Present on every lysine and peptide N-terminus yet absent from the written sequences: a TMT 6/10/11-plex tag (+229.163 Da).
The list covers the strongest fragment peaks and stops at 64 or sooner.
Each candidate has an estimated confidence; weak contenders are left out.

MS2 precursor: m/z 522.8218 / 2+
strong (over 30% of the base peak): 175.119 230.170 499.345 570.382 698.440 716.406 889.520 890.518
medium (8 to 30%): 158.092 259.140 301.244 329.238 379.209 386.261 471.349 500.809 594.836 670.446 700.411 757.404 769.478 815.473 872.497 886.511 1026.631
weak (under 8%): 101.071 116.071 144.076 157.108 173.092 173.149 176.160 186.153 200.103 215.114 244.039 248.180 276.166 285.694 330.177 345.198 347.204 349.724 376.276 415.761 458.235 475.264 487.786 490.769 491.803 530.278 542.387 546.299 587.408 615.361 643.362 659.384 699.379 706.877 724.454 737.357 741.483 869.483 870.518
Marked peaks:
* 101.071 = immonium Q
* 157.108 = y1-H2O
* 158.092 = y1-NH3
* 173.092 = internal AT
* 175.119 = y1
* 200.103 = internal AQ
* 230.170 = tag ion
* 259.140 = y2-NH3
* 276.166 = y2
* 301.244 = a1
* 329.238 = b1
* 330.177 = y3-NH3
* 347.204 = y3
* 386.261 = b2
* 458.235 = y4-NH3
* 471.349 = a3
* 475.264 = y4
* 499.345 = b3
* 542.387 = a4
* 546.299 = y5
* 570.382 = b4
* 659.384 = y6
* 670.446 = a5
* 698.440 = b5
* 699.379 = y7-NH3
* 716.406 = y7
* 741.483 = a6
* 769.478 = b6
* 870.518 = b7
Assignment: VGLAQATR, 0.99
Molecular formula: C42[13C]4H82N13[15N]O13 | Error: +0.0 ppm | Intensity explained: 56% | Bonds covered: 7 of 7 | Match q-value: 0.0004

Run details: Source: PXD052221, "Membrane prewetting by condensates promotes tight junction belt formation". Species of origin: Canis lupus familiaris. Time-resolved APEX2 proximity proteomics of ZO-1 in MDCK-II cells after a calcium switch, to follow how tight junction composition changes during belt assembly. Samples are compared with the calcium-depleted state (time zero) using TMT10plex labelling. Experimental condition: strain: MDCK-II. Protein cleavage by trypsin. Measurements were performed with Orbitrap Fusion Lumos as the instrument.